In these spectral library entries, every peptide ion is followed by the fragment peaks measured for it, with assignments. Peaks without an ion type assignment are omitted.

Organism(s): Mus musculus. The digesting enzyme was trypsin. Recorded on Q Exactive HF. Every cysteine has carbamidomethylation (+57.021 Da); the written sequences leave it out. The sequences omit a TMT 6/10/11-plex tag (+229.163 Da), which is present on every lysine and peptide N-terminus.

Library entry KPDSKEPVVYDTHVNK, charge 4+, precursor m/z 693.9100
230.171   100 [whole tag]
110.072   69 [immonium H]
490.320   63 [y2]
589.389   54 [y3]
376.277   30 [y1]
587.428   21 [b1]
136.076   19 [immonium Y]
973.567   19 [b11 2+]
686.926   17 [b6 2+]
458.283   16 [b6 3+]
784.984   16 [b8 2+]
414.256   14 [y5 2+]
649.378   14 [b11 3+]
799.510   13 [b3]
400.258   11 [b3 2+]
523.661   9 [b8 3+]
834.520   8 [b9 2+]
473.293   8 [y2-NH3]
363.728   8 [y4 2+]
735.453   7 [b7 2+]
Posterior probability: 0.99

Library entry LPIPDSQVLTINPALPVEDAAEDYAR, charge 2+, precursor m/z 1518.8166
230.170   100 [whole tag]
343.254   78 [b1]
315.260   45 [a1]
795.364   43 [y7]
409.220   41 [y3]
553.392   32 [b3]
440.307   30 [b2]
525.397   22 [a3]
175.119   18 [y1]
428.178   18 [internal-PDSQ]
1235.556   16 [y11]
527.246   14 [internal-PDSQV]
765.472   13 [b5]
524.247   10 [y4]
183.149   10 [internal-PI-CO]
1516.730   9 [y14]
910.392   8 [y8]
980.563   8 [b7]
300.119   8 [internal-PDS]
213.087   7 [internal-PD]
640.331   6 [internal-PDSQVL]
441.199   6 [internal-PVED]
211.144   5 [internal-PI]
1079.633   5 [b8]
326.171   4 [internal-IPD]
1630.774   4 [y15]
1192.717   3 [b9]
392.193   3 [y3-NH3]
169.134   3 [internal-PV-CO]
229.130   3 [y2-NH3]
197.129   3 [internal-PV]
315.167   3 [internal-SQV]
158.093   3 [y1-NH3]
216.098   3 [internal-SQ]
246.156   3 [y2]
136.076   3 [immonium Y]
1348.640   3 [y12]
852.504   3 [b6]
387.151   3 [internal-EDAA]
282.109   3 [internal-PDS-H2O]
212.103   3 [internal-NP]
169.097   3 [internal-PA]
507.220   3 [y4-NH3]
952.574   2 [a7]
316.114   2 [internal-EDA]
283.141   2 [internal-NPA]
583.274   2 [internal-PVEDAA]
Posterior probability: 0.99

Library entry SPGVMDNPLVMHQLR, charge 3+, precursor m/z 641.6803
570.346   100 [b4]
783.431   67 [y6]
471.277   60 [b3]
930.457   57 [b7]
816.414   51 [b6]
317.203   49 [b1]
684.362   49 [y5]
542.351   45 [a4]
104.053   42 [immonium M]
110.072   33 [immonium H]
553.321   28 [y4]
175.119   28 [y1]
183.149   25 [internal-PL-CO]
230.170   24 [whole tag]
993.568   23 [y8]
896.515   21 [y7]
266.125   21 [internal-HQ]
269.107   19 [internal-MH]
211.145   17 [internal-PL]
701.386   17 [b5]
397.166   16 [internal-MHQ]
289.207   15 [a1]
416.263   15 [y3]
247.075   12 [internal-MD]
368.177   10 [internal-VMH]
496.234   10 [internal-VMHQ]
536.295   9 [y4-NH3]
277.164   9 [y4 2+]
254.150   9 [internal-PGV]
288.203   8 [y2]
399.235   8 [y3-NH3]
500.218   8 [internal-PGVMD]
155.082   8 [internal-PG]
913.431   7 [b7-NH3]
158.093   7 [y1-NH3]
230.078   7 [internal-DN]
902.461   7 [a7]
361.119   6 [internal-MDN]
310.213   6 [internal-PLV]
443.282   5 [a3]
766.400   4 [y6-NH3]
510.250   3 [internal-MHQL]
379.209   3 [internal-HQL]
667.339   2 [y5-NH3]
912.448   2 [b7-H2O]
976.542   2 [y8-NH3]
Posterior probability: 0.99

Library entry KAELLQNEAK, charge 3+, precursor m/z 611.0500
230.171   100 [whole tag]
394.258   71 [b3 2+]
376.276   37 [y1]
447.314   27 [y2]
450.800   23 [b4 2+]
787.510   16 [b3]
690.399   13 [y4]
507.343   13 [b5 2+]
576.357   10 [y3]
900.593   10 [b4]
571.372   9 [b6 2+]
101.072   8 [immonium Q]
818.462   7 [y5]
587.427   7 [b1]
429.303   7 [y2-H2O]
801.433   6 [y5-NH3]
872.598   6 [a4]
558.344   6 [y3-H2O]
329.736   5 [b2 2+]
Posterior probability: 0.99